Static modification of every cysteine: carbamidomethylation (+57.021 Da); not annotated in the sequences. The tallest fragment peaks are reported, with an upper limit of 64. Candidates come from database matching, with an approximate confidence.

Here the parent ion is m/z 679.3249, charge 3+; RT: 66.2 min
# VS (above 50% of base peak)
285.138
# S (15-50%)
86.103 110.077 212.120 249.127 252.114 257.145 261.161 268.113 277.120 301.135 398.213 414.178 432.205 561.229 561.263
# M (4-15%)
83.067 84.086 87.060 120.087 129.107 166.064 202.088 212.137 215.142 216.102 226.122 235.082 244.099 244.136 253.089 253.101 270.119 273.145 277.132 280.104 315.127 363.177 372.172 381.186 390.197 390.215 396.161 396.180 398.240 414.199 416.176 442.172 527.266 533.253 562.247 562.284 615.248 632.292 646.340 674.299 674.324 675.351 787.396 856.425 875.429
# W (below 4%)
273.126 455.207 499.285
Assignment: FHFEIISNATNEAYHNK via the M+1 peak
Confidence in the match: 0.75
Also possible: FHFEIISN(deam)ATNEAYHNK - 0.10
Deamidation and a 13C precursor both add about 1 Da.
Precursor neutral mass: 2034.953 Da (M+1 peak)
Annotated peaks, taking the likeliest candidate:
y2-NH3	244.136
a2	257.145
y2	261.161
b2	285.138
internal-NEA	315.127
y6-H2O++	372.172
y6++	381.186
internal-FEI	390.197
internal-HFE-H2O	396.161
y3	398.213
internal-HFE	414.178
b3-H2O	414.199
internal-ATNE	416.176
b3	432.205
internal-HFEI	527.266
a4	533.253
b4	561.229
y4	561.263
y5	632.292
a5	646.340
b5	674.324
b6	787.396
b7-H2O	856.425
y7	875.429

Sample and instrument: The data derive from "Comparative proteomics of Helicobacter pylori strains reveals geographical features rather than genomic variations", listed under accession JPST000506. Conditions of this sample: organism: Helicobacter pylori. Digestion was done with trypsin.